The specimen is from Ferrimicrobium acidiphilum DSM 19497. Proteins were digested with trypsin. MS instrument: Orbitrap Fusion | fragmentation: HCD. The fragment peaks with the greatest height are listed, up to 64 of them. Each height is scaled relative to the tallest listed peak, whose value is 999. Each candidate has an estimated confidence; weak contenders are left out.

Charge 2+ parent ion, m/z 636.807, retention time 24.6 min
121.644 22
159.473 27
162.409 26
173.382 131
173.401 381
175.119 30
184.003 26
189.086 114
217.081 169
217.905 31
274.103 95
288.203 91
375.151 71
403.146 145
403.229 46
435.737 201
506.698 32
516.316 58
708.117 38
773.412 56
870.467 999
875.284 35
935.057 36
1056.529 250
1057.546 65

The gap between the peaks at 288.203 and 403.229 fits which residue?
Measured gap 115.026 versus residue mass 115.027: a match to aspartate (D).

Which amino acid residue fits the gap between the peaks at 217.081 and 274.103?
The separation is 57.022, consistent with glycine (G) at residue mass 57.021.

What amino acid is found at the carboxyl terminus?
Arginine, written R.

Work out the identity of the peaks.
175.119 y1 | 189.086 a2 | 217.081 b2 | 274.103 b3 | 288.203 y2 | 375.151 a4 | 403.146 b4 | 403.229 y3 | 435.737 y7(2+) | 516.316 y4 | 773.412 y6 | 870.467 y7 | 1056.529 y9

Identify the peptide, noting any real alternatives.
SEGEPEQIDLR
Probability: 0.99

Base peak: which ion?
The annotation at m/z 870.467 is y7, which stands for the last 7 residues (PEQIDLR), charge 1+.